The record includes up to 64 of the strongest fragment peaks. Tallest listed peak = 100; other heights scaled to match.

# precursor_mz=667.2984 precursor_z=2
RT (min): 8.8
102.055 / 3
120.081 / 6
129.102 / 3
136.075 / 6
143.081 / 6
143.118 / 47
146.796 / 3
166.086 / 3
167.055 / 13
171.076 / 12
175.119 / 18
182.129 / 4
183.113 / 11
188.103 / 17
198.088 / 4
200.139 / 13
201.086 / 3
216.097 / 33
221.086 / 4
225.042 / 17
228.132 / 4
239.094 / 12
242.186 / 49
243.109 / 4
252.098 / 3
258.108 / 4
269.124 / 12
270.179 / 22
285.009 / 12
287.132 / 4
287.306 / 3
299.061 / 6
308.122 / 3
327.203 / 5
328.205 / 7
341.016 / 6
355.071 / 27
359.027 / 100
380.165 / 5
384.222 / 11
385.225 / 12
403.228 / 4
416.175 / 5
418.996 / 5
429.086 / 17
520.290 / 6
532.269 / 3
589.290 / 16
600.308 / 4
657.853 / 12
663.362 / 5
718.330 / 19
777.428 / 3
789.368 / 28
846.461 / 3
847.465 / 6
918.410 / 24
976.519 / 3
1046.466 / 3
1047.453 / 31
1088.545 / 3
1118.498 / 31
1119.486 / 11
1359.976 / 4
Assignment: NTAEEAEGQ(+0.98)LDR (confident, 99%)
Monoisotopic mass: 1332.5794 Da
Mass error: +2.2 ppm
Intensity explained: 33%
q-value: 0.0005
Species: Dictyostelium discoideum
Measured neutral mass: 1332.582 Da
Residues the ladder does not order: N1-T2, L10-D11
Annotated peaks:
* 102.055 = immonium E
* 175.119 = y1
* 188.103 = a2
* 198.088 = b2-H2O
* 216.097 = b2
* 258.108 = internal AEG
* 269.124 = b3-H2O
* 287.132 = b3
* 403.228 = y3
* 416.175 = b4
* 532.269 = y4
* 589.290 = y5
* 718.330 = y6
* 789.368 = y7
* 918.410 = y8
* 1047.453 = y9
* 1118.498 = y10

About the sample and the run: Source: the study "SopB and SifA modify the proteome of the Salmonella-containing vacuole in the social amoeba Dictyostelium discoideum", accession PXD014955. Species listed for the study: Dictyostelium discoideum and Salmonella enterica subsp. enterica serovar Typhimurium str. 14028S. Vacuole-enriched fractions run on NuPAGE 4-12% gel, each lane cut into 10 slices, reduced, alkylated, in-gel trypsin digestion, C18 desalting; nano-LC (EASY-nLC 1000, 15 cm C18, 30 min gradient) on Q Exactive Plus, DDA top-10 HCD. The sample: fraction: gel slice 2. Digestion of the proteins employed trypsin. Method used for fragmentation: HCD.